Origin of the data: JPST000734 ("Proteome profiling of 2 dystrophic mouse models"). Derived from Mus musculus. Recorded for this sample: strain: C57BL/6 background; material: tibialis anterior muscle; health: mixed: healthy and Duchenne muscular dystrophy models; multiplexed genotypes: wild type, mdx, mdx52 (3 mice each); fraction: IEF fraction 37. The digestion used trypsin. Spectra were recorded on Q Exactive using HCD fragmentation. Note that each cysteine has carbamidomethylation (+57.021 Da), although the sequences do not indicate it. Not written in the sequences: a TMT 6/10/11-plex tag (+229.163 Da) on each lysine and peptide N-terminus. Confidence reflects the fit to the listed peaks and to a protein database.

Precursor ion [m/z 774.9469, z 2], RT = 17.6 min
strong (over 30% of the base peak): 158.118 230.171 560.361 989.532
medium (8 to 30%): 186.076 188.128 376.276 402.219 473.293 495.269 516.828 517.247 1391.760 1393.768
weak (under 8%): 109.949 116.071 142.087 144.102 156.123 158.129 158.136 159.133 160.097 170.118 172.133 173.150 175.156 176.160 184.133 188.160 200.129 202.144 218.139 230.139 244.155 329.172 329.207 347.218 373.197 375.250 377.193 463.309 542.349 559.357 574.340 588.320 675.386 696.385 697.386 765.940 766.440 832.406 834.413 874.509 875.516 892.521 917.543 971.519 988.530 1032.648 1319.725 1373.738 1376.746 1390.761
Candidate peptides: {"GDDKDPSK": "99%"}
Monoisotopic mass: 1547.8764 Da
Precursor error: +1.9 ppm
Species: Mus musculus
Precursor neutral mass: 1547.879 Da
Residues whose order the peaks leave open: G1-D2
Fragment assignments:
376.276 y1
463.309 y2
560.361 y3
675.386 y4
1032.648 y5
516.828 y5++
574.340 y6++
402.219 b2
517.247 b3
874.509 b4
989.532 b5
495.269 b5++
542.349 y3-H2O
971.519 b5-H2O
765.940 p-H2O++
766.440 p-NH3++
473.293 internal-DK
588.320 internal-DDK
230.171 cleaved tag